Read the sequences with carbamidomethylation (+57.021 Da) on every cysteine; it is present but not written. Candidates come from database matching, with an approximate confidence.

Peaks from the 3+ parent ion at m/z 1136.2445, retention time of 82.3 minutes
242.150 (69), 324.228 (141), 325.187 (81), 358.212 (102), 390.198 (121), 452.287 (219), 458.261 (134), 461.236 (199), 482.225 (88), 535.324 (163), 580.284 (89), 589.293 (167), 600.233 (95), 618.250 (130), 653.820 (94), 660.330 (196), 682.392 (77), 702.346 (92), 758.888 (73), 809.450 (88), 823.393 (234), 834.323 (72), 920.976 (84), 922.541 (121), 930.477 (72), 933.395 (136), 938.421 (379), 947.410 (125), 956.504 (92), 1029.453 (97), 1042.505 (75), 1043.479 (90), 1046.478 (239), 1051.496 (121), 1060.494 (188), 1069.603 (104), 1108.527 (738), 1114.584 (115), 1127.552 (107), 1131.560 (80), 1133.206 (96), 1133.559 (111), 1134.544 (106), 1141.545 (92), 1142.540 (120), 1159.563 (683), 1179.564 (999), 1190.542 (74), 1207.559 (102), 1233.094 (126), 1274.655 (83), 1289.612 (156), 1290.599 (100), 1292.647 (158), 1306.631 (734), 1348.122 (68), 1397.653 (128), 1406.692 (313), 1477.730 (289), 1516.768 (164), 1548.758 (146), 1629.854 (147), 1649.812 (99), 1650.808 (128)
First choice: VPNNYETDLIFPIIQTAANIAGIDYAQANEK
Probability: 0.98
Matched intensity: 69%
Explained peaks:
- y3, 390.198
- y4, 461.236
- y5, 589.293
- y6, 660.330
- y7, 823.393
- y8, 938.421
- y9, 1051.496
- y10, 1108.527
- y11, 1179.564
- y12, 1292.647
- y13, 1406.692
- y14, 1477.730
- y15, 1548.758
- y16, 1649.812
- b8, 933.395
- b9, 1046.478
- b10, 1159.563
- b11, 1306.631
- b13, 1516.768
- b14, 1629.854
- b9-NH3, 1029.453
- b10-H2O, 1141.545
- b10-NH3, 1142.540
- b11-NH3, 1289.612
- internal IQ, 242.150
- internal PII, 324.228
- internal IFP, 358.212
- internal PIIQ, 452.287
- internal PNNYE, 618.250
- y16 13C, 1650.808

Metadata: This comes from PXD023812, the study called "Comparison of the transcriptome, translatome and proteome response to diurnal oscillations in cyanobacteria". Sample species: Synechocystis sp. PCC 6803 substr. GT-I. Sample conditions: strain: PCC 6803 substrain GT-I; material: cells; medium: BG-11; setting: turbidostat photobioreactor, artificial day-night light regime, 7% CO2. Enzymatic digestion was performed using trypsin. MS instrument: Q Exactive HF | fragmentation: HCD.